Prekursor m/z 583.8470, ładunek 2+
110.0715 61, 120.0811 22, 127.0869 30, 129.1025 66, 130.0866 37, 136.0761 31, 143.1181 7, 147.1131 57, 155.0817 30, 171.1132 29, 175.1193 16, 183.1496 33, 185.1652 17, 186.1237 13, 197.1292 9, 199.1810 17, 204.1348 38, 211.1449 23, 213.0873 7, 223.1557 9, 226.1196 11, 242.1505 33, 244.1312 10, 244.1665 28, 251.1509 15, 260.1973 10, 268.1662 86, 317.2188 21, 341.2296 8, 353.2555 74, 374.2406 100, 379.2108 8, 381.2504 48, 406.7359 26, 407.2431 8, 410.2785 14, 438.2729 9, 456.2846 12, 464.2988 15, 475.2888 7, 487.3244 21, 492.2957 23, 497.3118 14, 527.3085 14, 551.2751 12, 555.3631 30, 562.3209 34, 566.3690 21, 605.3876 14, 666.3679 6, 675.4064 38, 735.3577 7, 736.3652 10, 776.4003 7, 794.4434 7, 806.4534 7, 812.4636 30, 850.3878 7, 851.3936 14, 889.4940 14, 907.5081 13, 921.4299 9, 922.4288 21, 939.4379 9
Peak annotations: 110.0715 imm. H | 129.1025 y1-H2O | 130.0866 y1-NH3 | 143.1181 a2 | 147.1131 y1 | 171.1132 b2 | 242.1505 b3 | 260.1973 y2 | 379.2108 int. GALH | 406.7359 y8++ | 464.2988 a5 | 475.2888 y5 | 492.2957 b5 | 527.3085 y11++ | 562.3209 y6 | 675.4064 y7 | 806.4534 b9 | 812.4636 y8 | 889.4940 b10-H2O | 907.5081 b10
Best match: LGALHISGGTIK 0.99
Mods: none
Formula: C52H91N15O15
Mass error: -2.1 ppm
Intensity explained: 36%
Precursor neutral mass: 1165.679 Da
Order not shown by the fragments: none

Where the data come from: Digestion of the proteins employed trypsin. Dissociation method: HCD.